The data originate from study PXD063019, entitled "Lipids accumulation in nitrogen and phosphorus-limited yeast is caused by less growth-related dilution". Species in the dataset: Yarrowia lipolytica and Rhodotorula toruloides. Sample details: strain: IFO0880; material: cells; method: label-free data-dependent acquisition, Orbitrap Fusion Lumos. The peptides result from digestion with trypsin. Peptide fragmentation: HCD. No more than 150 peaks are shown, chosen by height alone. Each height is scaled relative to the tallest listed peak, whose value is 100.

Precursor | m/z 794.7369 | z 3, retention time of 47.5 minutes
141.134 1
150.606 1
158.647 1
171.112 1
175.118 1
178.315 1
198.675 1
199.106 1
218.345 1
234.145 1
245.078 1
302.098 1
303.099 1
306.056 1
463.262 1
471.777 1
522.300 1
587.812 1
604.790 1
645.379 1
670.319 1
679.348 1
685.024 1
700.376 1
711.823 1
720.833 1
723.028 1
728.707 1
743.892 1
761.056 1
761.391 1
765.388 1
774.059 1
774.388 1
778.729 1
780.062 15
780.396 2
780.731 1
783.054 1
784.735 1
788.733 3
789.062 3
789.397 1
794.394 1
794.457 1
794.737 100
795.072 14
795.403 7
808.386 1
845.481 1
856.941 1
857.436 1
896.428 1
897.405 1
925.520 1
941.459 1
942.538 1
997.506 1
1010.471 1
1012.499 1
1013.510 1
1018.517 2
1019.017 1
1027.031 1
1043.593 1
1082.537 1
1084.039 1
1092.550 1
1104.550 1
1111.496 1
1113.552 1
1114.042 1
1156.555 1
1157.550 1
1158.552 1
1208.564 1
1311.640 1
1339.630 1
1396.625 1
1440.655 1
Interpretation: TPMPSRPESPGAMTPSINSLRR
Assignment confidence: 99%
Close rivals: none in contention
PTMs: none
Calculated mass: 2381.1944 Da
Matched intensity: 83%
Backbone bonds with an ion: 11 of 21
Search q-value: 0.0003
Order not fixed by the main ion series: P4-R6, P7-E8, P10-A12, P15-I17, N18-R21
Labelled peaks: 175.118 -> y1, 645.379 -> y5, 942.538 -> y8, 471.777 -> y8^2+, 1043.593 -> y9, 522.300 -> y9^2+, 700.376 -> y13^2+, 743.892 -> y14^2+, 856.941 -> y16^2+, 1027.031 -> y19^2+, 685.024 -> y19^3+, 1092.550 -> y20^2+, 728.707 -> y20^3+, 761.056 -> y21^3+, 199.106 -> b2, 896.428 -> b8, 1208.564 -> b12, 604.790 -> b12^2+, 1440.655 -> b14, 720.833 -> b14^2+, 1104.550 -> b21^2+, 925.520 -> y8-NH3, 463.262 -> y8-NH3^2+, 1018.517 -> y19-NH3^2+, 1084.039 -> y20-NH3^2+, 711.823 -> b14-H2O^2+, 171.112 -> a2, 788.733 -> prec-H2O^3+, 794.737 -> prec^3+, 761.391 -> y21^3+ iso1, 789.062 -> prec-H2O^3+ iso1, 789.397 -> prec-H2O^3+ iso2, 795.072 -> prec^3+ iso1, 795.403 -> prec^3+ iso2, 857.436 -> y16^2+ iso1, 1019.017 -> y19-NH3^2+ iso1